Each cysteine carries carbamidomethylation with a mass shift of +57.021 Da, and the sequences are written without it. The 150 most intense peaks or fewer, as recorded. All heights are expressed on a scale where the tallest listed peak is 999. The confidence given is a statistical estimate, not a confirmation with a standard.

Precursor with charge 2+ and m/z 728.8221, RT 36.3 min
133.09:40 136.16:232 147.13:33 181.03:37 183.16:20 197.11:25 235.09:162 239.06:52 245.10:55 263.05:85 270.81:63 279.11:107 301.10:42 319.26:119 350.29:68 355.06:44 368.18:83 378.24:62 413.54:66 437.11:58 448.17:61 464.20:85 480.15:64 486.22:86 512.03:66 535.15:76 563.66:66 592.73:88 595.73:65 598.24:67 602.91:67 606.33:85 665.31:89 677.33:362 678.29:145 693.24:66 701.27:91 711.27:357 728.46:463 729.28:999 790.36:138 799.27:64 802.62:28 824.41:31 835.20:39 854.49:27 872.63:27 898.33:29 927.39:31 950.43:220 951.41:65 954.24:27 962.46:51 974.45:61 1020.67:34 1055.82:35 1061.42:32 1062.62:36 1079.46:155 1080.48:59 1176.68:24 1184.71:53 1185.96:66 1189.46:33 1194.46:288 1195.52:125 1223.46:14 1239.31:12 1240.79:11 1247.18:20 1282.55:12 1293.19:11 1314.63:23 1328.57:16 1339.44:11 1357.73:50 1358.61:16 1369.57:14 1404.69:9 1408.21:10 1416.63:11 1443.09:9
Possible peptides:
#1 VYDECIAASEGSR [high, 99%]
Modified residues: only the fixed ones
Theoretical neutral mass: 1455.6300 Da
Precursor error: -0.2 ppm
Bonds covered: 10 of 12
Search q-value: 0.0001
Taxon: Danio rerio
Neutral mass: 1455.630 Da
Peak labels: imm Y 136.16, a2+ 235.09, b2+ 263.05, y3-H2O+ 301.10, y3+ 319.26, a3+ 350.29, b3+ 378.24, y4+ 448.17, y5+ 535.15, y6+ 606.33, y7+ 677.33, y7+ M+1 678.29, y8+ 790.36, y9+ 950.43, y9+ M+1 951.41, y10-H2O+ 1061.42, y10+ 1079.46, y10+ M+1 1080.48, y11+ 1194.46, b12+ 1282.55, y12-H2O+ 1339.44

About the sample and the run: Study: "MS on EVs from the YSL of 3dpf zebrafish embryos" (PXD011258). Origin (species): Danio rerio. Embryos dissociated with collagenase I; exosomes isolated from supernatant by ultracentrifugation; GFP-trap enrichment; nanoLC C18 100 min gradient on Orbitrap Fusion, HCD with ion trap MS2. Sample conditions: material: extracellular vesicles. The enzyme used for digestion was trypsin. Spectra from LTQ Orbitrap, fragmentation method HCD. Expect fragment mass errors of up to 0.5 m/z.